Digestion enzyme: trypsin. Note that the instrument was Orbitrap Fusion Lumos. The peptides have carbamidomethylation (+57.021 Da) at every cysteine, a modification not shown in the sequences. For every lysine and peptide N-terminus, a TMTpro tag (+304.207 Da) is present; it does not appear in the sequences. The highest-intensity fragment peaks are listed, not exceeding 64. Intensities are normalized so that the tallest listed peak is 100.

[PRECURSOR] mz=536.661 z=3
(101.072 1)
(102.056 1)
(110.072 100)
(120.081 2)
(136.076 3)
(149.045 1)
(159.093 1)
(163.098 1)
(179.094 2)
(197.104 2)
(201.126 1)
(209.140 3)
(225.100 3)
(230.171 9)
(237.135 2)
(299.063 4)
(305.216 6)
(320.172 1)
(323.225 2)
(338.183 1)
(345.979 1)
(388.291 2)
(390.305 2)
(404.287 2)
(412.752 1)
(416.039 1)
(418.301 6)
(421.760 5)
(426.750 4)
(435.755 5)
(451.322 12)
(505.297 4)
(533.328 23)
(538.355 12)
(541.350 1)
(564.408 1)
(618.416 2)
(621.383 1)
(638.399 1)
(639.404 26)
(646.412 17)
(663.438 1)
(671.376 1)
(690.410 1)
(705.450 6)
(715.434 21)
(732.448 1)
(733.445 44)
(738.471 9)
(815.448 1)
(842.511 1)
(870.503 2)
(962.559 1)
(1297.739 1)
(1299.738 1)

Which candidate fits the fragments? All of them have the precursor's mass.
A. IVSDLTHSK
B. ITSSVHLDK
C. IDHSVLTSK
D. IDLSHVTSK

(D)
Matched b and y ions by option: 3 for A, 2 for B, 5 for C and 11 for D.

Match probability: 0.99
Explained peaks: 110.072: H immonium, 733.445: b4+, 639.404: y3+, 533.328: b2+, 715.434: b4-H2O+, 646.412: b3+, 538.355: y2+, 451.322: y1+, 738.471: y4+, 305.216: intact tag, 418.301: b1+, 705.450: a4+, 435.755: b5++, 426.750: b5-H2O++, 209.140: internal HV-CO, 225.100: internal SH, 197.104: internal SH-CO, 618.416: a3+, 390.305: a1+, 870.503: b5+, 237.135: internal HV, 842.511: a5+, 338.183: internal LSH, 962.559: y6+, 320.172: internal LSH-H2O, 201.126: internal LS